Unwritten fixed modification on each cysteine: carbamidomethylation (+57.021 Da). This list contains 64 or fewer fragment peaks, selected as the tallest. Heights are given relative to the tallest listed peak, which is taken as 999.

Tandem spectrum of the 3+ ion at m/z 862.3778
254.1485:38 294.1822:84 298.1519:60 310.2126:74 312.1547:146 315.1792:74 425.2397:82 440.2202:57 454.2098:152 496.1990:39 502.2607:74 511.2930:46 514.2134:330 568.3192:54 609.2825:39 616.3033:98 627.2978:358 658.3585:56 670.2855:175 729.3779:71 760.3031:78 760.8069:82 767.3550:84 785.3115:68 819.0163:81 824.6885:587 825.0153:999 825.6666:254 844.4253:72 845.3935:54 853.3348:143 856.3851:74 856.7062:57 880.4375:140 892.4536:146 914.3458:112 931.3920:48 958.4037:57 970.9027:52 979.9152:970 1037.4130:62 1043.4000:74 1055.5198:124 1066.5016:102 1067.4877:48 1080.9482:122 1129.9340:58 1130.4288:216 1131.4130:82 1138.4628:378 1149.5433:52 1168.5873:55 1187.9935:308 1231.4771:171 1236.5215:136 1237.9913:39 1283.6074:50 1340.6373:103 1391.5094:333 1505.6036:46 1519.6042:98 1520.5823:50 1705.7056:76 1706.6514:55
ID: LPVDSDPGVWKCTSEEDTDCFK (99%)
Mods: only the fixed ones | Molecular formula: C110H165N27O41S2 | Monoisotopic mass: 2584.1098 Da | Precursor mass error: +0.7 ppm | Explained intensity: 59% | Bonds covered: 17 of 21 | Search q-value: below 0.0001
Peak labels:
* 294.1822 = y2
* 454.2098 = y3
* 670.2855 = y5
* 785.3115 = y6
* 914.3458 = y7
* 1043.4000 = y8
* 1130.4288 = y9
* 1231.4771 = y10
* 1391.5094 = y11
* 1519.6042 = y12
* 760.3031 = y12(2+)
* 1705.7056 = y13
* 853.3348 = y13(2+)
* 931.3920 = y15(2+)
* 979.9152 = y16(2+)
* 1080.9482 = y18(2+)
* 1138.4628 = y19(2+)
* 1187.9935 = y20(2+)
* 1236.5215 = y21(2+)
* 310.2126 = b3
* 425.2397 = b4
* 627.2978 = b6
* 880.4375 = b9
* 970.9027 = y16-H2O(2+)
* 1129.9340 = y19-NH3(2+)
* 609.2825 = b6-H2O
* 856.3851 = p-H2O(3+)
* 856.7062 = p-NH3(3+)
* 254.1485 = int. PGV
* 312.1547 = int. PVD
* 315.1792 = int. WK
* 514.2134 = int. PVDSD
* 568.3192 = int. PGVWK
* 760.8069 = y12(2+) 13C

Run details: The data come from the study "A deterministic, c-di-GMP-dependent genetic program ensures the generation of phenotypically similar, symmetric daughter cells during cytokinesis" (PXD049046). Biological source: Myxococcus xanthus. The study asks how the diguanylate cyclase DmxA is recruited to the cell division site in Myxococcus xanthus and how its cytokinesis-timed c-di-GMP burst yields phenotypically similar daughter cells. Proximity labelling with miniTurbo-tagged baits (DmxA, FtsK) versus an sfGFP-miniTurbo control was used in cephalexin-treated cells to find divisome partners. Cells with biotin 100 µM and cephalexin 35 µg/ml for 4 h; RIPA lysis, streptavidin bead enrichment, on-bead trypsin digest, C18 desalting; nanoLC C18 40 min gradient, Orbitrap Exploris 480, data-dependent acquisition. Recorded for this sample: material: cells; treatment: biotin 100 µM and cephalexin 35 µg/ml; time: 4 h; medium: 1% CTT liquid medium; extract: streptavidin enrichment of biotinylated proteins, on-bead tryptic digest. The digestion used trypsin. The mass spectrometer used was Orbitrap Exploris 480, with HCD as the fragmentation method.